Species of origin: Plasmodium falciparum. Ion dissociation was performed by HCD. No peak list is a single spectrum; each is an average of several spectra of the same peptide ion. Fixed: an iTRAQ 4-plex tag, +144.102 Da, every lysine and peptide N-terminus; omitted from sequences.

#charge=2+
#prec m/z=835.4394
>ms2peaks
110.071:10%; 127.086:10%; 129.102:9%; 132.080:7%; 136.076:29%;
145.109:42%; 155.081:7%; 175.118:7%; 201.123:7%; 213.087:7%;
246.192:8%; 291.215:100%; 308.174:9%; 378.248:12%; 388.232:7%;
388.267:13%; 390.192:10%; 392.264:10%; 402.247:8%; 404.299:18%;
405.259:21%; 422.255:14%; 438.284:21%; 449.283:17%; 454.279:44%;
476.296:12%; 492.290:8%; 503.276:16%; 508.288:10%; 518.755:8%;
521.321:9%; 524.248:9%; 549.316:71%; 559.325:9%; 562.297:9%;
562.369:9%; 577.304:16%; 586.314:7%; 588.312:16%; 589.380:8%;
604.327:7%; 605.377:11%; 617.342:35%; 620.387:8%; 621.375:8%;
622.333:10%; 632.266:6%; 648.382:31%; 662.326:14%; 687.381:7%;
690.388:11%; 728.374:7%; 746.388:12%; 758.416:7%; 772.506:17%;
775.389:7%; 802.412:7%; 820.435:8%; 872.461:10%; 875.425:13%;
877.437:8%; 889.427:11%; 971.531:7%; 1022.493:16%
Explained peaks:
291.215 y1 +K
454.279 y2 +Y
617.342 y3 +Y
746.388 y4 +E
875.425 y5 +E
1022.493 y6 +F
308.174 b1 +Y
549.316 b3 +IQ
648.382 b4 +V
728.374 y4-H2O
521.321 a3
620.387 a4
136.076 immonium Y
145.109 tag ion
Proposed sequence: YIQVFEEYYK, almost certain, 99%
Formula: C76[13C]6H116N14[15N]2O21
Explained intensity: 45%